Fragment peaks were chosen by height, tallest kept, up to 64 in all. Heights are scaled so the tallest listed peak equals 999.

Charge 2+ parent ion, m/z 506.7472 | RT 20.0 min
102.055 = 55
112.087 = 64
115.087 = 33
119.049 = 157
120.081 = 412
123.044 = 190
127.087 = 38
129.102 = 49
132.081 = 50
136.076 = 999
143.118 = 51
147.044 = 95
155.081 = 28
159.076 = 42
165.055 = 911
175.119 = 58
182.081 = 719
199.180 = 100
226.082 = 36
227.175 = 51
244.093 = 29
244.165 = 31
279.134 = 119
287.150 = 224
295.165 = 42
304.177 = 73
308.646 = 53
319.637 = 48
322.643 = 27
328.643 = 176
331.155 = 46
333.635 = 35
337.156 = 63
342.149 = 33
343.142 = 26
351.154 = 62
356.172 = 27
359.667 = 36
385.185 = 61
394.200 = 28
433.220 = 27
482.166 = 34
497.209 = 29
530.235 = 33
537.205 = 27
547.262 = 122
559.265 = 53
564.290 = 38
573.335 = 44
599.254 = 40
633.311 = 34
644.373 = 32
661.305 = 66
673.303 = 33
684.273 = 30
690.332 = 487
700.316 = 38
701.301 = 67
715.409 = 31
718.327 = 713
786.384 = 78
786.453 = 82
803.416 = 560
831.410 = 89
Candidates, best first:
1. FRENNGLY: 0.99
PTMs: none; Calculated mass: 1011.4774 Da; Precursor error: +2.4 ppm; Share of listed intensity explained: 62%; Bonds covered: 6 of 7; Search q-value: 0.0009; Observed mass: 1011.480 Da; Cleavage: one end was not made by the enzyme
Annotation: 102.06 E immonium; 112.09 R-NH3 immonium; 120.08 F immonium; 136.08 Y immonium; 182.08 y1; 226.08 internal-EN-H2O; 244.09 internal-EN; 287.15 b2-NH3; 295.17 y2; 304.18 b2; 322.64 b5-NH3++; 331.16 b5++; 351.15 b6-NH3++; 359.67 b6++; 433.22 b3; 530.24 b4-NH3; 547.26 b4; 633.31 a5; 661.31 b5; 690.33 a6; 700.32 b6-H2O; 701.30 b6-NH3; 718.33 b6; 803.42 a7; 831.41 b7

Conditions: Proteins were subjected to digestion with trypsin. The data come from Q Exactive.